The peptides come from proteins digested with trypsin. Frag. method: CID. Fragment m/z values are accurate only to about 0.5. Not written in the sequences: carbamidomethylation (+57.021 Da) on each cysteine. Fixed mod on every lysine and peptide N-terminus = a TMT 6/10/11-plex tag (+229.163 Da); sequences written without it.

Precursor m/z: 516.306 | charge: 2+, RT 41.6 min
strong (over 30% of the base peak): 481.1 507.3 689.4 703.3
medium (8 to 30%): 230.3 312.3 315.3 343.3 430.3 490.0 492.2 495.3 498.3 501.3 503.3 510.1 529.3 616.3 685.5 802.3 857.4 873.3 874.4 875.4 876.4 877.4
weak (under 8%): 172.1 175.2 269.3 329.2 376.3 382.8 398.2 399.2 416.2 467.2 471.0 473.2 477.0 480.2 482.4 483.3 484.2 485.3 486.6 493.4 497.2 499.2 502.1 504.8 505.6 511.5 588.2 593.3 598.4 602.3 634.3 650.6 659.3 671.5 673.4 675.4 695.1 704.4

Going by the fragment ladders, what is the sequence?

The precursor has m/z 516.306 and charge 2+, which gives a neutral mass of 1030.597 Da.

In the y series, reading runs from the C-terminus and begins at water plus a proton (19.018):
y1 175.2: +156.2 = R
y3 329.2: +154.0 = possibly G + P
y4 416.2: +87.0 = S
y5 503.3: +87.1 = S
y6 602.3: +99.0 = V
y7 689.4: +87.1 = S
Spacing between the final y ion and MH+: 342.2 = L/I with the terminal +229.16

b series (read from the N-terminus; start 1.007, a proton):
b1 343.3: +342.3 = L/I with the terminal +229.16
b2 430.3: +87.0 = S
b3 529.3: +99.0 = V
b4 616.3: +87.0 = S
b5 703.3: +87.0 = S
b7 857.4: +154.1 = possibly G + P
Gap from the last b ion to MH+ - H2O: 156.2 = R

Result: LSVSS{154.1}R, incomplete where a mass is shown. L stands for leucine or isoleucine, which have the same mass.

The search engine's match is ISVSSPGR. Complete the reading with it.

Gap 154.1 -> PG (154.074)
Its calculated mass is 1030.597 Da, and the precursor gives 1030.597.

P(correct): 0.99
Fragment annotation:
689.4,y7
507.3,precursor-18^2+
703.3,b5
501.3,a3
343.3,b1
312.3,y3-17
857.4,b7
315.3,a1
616.3,b4
685.5,b5-18
503.3,y5
529.3,b3
430.3,b2
602.3,y6
329.2,y3
175.2,y1
416.2,y4
704.4,b5 isotope
398.2,y4-18
485.3,y5-18
675.4,a5
671.5,y7-18
598.4,b4-18